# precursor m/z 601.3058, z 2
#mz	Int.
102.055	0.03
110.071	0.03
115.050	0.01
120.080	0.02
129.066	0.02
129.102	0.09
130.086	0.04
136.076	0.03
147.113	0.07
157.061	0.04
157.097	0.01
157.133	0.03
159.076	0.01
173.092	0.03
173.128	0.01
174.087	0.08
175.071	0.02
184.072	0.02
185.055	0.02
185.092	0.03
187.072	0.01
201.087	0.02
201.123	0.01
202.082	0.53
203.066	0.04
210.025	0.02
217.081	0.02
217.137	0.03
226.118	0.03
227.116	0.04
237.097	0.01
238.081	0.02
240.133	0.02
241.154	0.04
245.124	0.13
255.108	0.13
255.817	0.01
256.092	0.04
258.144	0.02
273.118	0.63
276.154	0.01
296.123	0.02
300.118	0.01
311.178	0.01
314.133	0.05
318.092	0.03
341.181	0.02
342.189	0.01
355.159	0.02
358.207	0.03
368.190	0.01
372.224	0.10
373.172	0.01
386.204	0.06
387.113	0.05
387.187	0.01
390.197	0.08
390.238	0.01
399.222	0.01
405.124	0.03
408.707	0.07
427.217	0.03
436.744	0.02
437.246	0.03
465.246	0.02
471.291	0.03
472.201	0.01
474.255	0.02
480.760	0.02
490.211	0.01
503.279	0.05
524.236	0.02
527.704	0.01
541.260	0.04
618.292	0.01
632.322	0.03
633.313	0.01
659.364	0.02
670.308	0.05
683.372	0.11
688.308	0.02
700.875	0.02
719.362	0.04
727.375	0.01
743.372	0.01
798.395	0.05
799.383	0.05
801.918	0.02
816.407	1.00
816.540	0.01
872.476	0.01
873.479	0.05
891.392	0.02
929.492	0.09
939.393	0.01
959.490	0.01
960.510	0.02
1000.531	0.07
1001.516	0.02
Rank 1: NSAIPSELNEK, 99%
Mods: none
Molecular formula: C50H84N14O20
Calculated monoisotopic mass: 1200.5986 Da
Precursor error: -1.3 ppm
Matched intensity: 71%
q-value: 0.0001
Species: Homo sapiens
Order not shown by the fragments: N1-S2, P5-S6
Ions assigned: 102.055 imm. E, 129.102 y1-H2O, 130.086 y1-NH3, 147.113 y1, 157.097 PS-CO internal, 159.076 SA internal, 174.087 a2, 184.072 b2-H2O, 185.055 b2-NH3, 185.092 PS internal, 202.082 b2, 217.081 SE internal, 245.124 a3, 255.108 b3-H2O, 256.092 b3-NH3, 258.144 y2-H2O, 273.118 b3, 276.154 y2, 296.123 PSE-H2O internal, 314.133 PSE internal, 358.207 a4, 368.190 b4-H2O, 373.172 y3-NH3, 386.204 b4, 390.197 y3, 408.707 y7++, 427.217 IPSE internal, 465.246 y8++, 503.279 y4, 541.260 PSELN internal, 632.322 y5, 798.395 y7-H2O, 799.383 y7-NH3, 816.407 y7, 929.492 y8, 1000.531 y9

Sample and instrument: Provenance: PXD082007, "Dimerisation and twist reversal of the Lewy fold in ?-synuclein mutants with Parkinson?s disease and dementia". The sample analysed here came from Homo sapiens. Recorded for this sample: material: brain; extract: sarkosyl-insoluble fraction; method: label-free LC-MS/MS, Q Exactive Plus. Digestion protease: trypsin. Precursors were fragmented using HCD.